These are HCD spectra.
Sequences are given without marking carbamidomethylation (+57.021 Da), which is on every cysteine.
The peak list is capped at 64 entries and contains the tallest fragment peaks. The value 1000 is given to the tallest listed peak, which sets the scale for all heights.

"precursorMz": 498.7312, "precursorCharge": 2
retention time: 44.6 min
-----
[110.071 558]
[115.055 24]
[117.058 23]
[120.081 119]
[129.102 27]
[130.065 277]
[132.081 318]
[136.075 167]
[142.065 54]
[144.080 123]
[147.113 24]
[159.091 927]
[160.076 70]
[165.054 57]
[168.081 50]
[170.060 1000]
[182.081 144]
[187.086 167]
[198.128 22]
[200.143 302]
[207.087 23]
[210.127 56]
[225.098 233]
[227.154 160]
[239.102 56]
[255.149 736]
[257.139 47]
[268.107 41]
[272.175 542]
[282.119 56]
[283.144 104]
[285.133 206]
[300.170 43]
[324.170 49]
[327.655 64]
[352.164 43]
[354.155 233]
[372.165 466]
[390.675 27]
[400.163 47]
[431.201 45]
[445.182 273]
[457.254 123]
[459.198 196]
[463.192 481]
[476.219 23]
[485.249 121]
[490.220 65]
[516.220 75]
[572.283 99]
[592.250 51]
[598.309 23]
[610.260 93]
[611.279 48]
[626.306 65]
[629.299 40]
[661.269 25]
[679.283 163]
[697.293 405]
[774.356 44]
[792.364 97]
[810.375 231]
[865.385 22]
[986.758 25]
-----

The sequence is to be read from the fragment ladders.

The neutral mass is 995.448 Da for the 2+ precursor at m/z 498.7312.

The y-ion series, read from the C-terminus, with a start of 19.018 (water plus a proton):
y1 182.081: +163.063 = Y
y2 239.102: +57.021 = G
y4 463.192: +224.090 = a gap (could be H + S, in either order)
y5 610.260: +147.068 = F
y6 697.293: +87.033 = S
y7 810.375: +113.082 = L/I
Delta mass, final y ion to intact peptide (MH+): 186.08 = W

So far the sequence reads WLSF[224.090 Da]GY, with masses in place of the unread parts. Leu and Ile weigh the same, so both are written L.

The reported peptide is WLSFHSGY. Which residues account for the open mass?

Gap 224.090 -> HS (224.091)
Whole peptide: calculated 995.450 Da, measured 995.448.

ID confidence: 0.99
Marked peaks: 110.071 -> imm(H), 120.081 -> imm(F), 136.075 -> imm(Y), 159.091 -> imm(W), 182.081 -> y1, 207.087 -> internal HS-H2O, 225.098 -> internal HS, 239.102 -> y2, 257.139 -> internal FH-CO, 272.175 -> a2, 282.119 -> internal HSG, 285.133 -> internal FH, 300.170 -> b2, 354.155 -> internal SFH-H2O, 372.165 -> internal SFH, 445.182 -> y4-H2O, 459.198 -> internal SFHS, 463.192 -> y4, 485.249 -> internal LSFH, 490.220 -> p-NH3(2+), 592.250 -> y5-H2O, 610.260 -> y5, 679.283 -> y6-H2O, 697.293 -> y6, 792.364 -> y7-H2O, 810.375 -> y7